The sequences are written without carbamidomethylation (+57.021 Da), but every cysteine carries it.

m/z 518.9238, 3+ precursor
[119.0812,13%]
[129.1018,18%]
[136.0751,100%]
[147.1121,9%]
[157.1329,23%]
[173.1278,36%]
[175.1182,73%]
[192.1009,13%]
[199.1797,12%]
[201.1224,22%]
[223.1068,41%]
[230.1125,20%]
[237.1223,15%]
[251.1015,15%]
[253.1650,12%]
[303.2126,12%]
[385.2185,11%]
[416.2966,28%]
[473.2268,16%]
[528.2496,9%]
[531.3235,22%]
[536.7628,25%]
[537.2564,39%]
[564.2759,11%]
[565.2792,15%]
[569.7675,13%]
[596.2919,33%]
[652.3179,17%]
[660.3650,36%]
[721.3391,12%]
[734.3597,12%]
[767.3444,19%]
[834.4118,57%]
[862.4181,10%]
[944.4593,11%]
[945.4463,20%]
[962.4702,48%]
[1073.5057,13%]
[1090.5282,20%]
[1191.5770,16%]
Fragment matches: none made
Assignment: unidentified

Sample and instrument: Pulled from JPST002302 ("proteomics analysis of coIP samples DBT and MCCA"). This sample is of Mus musculus origin. Recorded for this sample: genotype: wild type; treatment: anti-MCCA antibody pull-down. The peptides result from digestion with trypsin. MS2 spectra: HCD, acquired on Q Exactive.